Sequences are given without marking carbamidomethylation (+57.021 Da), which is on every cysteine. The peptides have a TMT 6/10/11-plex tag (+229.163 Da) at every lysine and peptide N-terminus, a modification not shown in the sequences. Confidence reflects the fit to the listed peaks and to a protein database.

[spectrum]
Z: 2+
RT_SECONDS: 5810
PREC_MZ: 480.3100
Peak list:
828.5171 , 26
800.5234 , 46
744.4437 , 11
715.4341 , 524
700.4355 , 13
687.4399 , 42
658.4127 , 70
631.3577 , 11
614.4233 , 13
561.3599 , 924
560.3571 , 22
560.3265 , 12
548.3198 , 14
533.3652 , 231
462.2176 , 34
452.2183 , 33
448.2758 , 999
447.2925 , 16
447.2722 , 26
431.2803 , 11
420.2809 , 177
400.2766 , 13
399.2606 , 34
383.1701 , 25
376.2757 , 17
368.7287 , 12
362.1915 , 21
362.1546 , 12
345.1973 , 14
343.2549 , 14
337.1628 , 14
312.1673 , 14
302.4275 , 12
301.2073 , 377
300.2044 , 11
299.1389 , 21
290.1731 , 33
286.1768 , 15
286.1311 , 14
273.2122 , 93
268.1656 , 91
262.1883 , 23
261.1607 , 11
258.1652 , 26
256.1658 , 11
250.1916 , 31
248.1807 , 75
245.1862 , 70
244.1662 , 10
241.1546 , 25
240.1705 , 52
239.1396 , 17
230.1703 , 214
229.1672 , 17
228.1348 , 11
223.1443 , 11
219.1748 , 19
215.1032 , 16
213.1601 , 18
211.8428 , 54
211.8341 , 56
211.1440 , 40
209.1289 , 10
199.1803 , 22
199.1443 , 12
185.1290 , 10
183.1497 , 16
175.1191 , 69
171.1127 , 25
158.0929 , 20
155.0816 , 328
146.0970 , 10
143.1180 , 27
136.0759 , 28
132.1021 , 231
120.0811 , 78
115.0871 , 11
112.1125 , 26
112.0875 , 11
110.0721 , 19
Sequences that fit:
* AFIPGLI, probability 99%
Mods: only the fixed ones
Calculated mass: 958.6054 Da
Mass error: +0.0 ppm
Explained intensity: 80%
Bonds covered: 6 of 6
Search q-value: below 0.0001
Observed mass: 958.605 Da
Residues the ladder does not order: none
Labelled peaks:
* 132.1021 = y_1+
* 245.1862 = y_2+
* 399.2606 = y_4+
* 301.2073 = b_1+
* 448.2758 = b_2+
* 561.3599 = b_3+
* 658.4127 = b_4+
* 715.4341 = b_5+
* 828.5171 = b_6+
* 273.2122 = a_1+
* 420.2809 = a_2+
* 533.3652 = a_3+
* 687.4399 = a_5+
* 800.5234 = a_6+
* 143.1180 = GL-CO internal
* 155.0816 = PG internal
* 171.1127 = GL internal
* 183.1497 = IP-CO internal
* 211.1440 = IP internal
* 261.1607 = FI internal
* 268.1656 = IPG internal
* 120.0811 = imm. F
* 230.1703 = tag ion

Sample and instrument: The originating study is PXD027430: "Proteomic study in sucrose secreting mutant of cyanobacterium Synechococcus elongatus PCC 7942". In terms of species, the sample is from Synechococcus elongatus PCC 7942 = FACHB-805. The proteins underwent trypsin digestion. MS instrument: Q Exactive HF.